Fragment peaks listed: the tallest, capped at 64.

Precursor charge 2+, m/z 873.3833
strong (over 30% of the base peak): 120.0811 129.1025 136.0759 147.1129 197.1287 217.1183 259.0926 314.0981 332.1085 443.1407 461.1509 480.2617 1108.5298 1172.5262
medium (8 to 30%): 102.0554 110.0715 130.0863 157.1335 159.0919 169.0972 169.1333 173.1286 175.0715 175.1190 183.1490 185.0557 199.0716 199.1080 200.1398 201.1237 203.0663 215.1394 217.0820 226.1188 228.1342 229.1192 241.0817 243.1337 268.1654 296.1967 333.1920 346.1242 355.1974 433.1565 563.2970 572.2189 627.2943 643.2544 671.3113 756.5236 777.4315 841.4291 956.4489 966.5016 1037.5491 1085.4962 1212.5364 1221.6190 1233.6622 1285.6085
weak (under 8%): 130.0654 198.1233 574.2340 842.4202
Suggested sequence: DSEEISEDTLM[+15.9949]FWK
Certainty: 0.99
Monoisotopic mass: 1744.7502 Da; Precursor mass error: +1.1 ppm; Bonds covered: 11 of 13; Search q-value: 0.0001; Species: Homo sapiens; Order not shown by the fragments: D1-S2, T9-L10
Annotated peaks:
y_1	147.11
y_2	333.19
y_3	480.26
y_4	627.29
y_6	841.43
y_7	956.45
y_8	1085.50
y_9	1172.53
y_10	1285.61
b_2	203.07
b_3	332.11
b_4	461.15
b_5	574.23
y_1-18	129.10
y_1-17	130.09
y_4-64	563.30
y_6-64	777.43
y_9-64	1108.53
y_10-64	1221.62
b_2-18	185.06
b_3-18	314.10
b_4-18	443.14
b_6-18	643.25
a_2	175.07
a_4	433.16
IS-28 internal	173.13
TL-18 internal	197.13
SE-18 internal	199.07
IS internal	201.12
TL internal	215.14
SE internal	217.08
EE-18 internal	241.08
EI internal	243.13
EE internal	259.09
SEE internal	346.12
imm. E	102.06
imm. F	120.08
imm. W	159.09

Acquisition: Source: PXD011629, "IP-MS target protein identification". Monoclonal antibodies were used to immunoprecipitate their target proteins from cell culture extracts, maize or zebrafish tissue lysates. The specific bands, identified by comparison with a negative antibody control on SDS-PAGE and Western blot, were excised and analysed by LC-MS/MS to identify the antigen. Protease used: trypsin. Fragment ions were generated by HCD.